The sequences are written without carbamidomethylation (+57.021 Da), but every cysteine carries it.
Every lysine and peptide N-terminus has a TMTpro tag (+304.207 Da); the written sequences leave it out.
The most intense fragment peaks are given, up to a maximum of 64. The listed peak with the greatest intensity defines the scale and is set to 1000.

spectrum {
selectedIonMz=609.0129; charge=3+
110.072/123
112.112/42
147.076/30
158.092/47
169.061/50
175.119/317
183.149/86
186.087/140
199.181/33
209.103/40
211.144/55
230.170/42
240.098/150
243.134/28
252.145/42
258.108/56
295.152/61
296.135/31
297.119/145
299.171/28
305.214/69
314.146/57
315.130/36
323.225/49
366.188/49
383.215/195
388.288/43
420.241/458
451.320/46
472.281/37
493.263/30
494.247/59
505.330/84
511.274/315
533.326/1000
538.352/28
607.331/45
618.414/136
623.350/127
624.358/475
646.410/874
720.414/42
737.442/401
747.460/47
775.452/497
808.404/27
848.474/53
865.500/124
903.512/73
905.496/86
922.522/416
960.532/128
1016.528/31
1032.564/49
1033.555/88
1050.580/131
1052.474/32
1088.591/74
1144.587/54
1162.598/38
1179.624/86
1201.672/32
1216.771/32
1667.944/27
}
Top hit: DLIEQGQLLQAHR, very strong, 99%
PTMs: only the fixed ones | Elemental formula: C73[13C]7H134N22[15N]2O24 | Precursor error: -0.5 ppm | Share of listed intensity explained: 88% | From protein: Exocyst complex component 3 (EXOC3, A0A9F2QWU0) | Position in protein: 11-23 | Species: Python bivittatus | Neutral mass: 1824.017 Da | Residues the ladder does not order: A11-H12
Peaks accounted for:
110.072  Imm-H
158.092  y1-NH3
175.119  y1
186.087  int QG
209.103  int AH
240.098  int EQ-H2O
243.134  int IE
258.108  int EQ
295.152  y2-NH3
297.119  int EQG-H2O
299.171  int GQL
305.214  cleaved tag
314.146  int QGQ
315.130  int EQG
366.188  y3-NH3
383.215  y3
420.241  b1
493.263  y4-H2O
494.247  y4-NH3
505.330  a2
511.274  y4
533.326  b2
607.331  y5-NH3
618.414  a3
624.358  y5
646.410  b3
720.414  y6-NH3
737.442  y6
747.460  a4
775.452  b4
848.474  y7-NH3
865.500  y7
903.512  b5
905.496  y8-NH3
922.522  y8
960.532  b6
1033.555  y9-NH3
1050.580  y9
1088.591  b7
1162.598  y10-NH3
1179.624  y10
1201.672  b8

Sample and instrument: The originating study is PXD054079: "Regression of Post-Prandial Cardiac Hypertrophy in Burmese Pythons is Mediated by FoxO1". The sample derives from Python bivittatus. Enzyme used for proteolysis: trypsin. The mass spectrometer used for acquisition was Q Exactive HF-X. The software merged each recognised isotope cluster into one peak at charge 1.